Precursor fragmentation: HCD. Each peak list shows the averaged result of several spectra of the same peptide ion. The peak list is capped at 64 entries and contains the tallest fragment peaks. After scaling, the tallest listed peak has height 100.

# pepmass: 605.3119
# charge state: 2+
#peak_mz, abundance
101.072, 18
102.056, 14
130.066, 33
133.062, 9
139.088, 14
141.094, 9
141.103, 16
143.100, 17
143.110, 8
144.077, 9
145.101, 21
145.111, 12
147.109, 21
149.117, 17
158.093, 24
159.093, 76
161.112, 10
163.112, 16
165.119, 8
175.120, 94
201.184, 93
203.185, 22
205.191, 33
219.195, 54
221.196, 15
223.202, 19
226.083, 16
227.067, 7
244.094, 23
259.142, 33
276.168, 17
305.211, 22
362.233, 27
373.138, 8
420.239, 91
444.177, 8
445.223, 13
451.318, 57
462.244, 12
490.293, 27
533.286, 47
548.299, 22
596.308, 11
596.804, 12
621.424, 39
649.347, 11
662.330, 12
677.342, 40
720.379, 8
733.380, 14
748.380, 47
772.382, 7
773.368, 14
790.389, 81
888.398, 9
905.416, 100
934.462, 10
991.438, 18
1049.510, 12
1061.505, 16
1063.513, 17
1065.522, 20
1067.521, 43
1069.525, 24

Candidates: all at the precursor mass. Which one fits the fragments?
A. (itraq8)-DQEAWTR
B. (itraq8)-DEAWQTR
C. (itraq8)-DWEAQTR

(itraq8)-DQEAWTR, candidate A.

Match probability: 0.99
Explained peaks: 101.07 immonium Q, 102.06 immonium E, 158.09 y1-NH3, 159.09 immonium W, 175.12 y1, 259.14 y2-NH3, 276.17 y2, 305.21 tag ion, 420.24 b1, 445.22 y3-NH3, 462.24 y3, 533.29 y4, 548.30 b2, 596.31 parent-H2O++, 596.80 parent-NH3++, 649.35 a3, 662.33 y5, 677.34 b3, 720.38 a4, 748.38 b4, 772.38 y6-H2O, 773.37 y6-NH3, 790.39 y6, 934.46 b5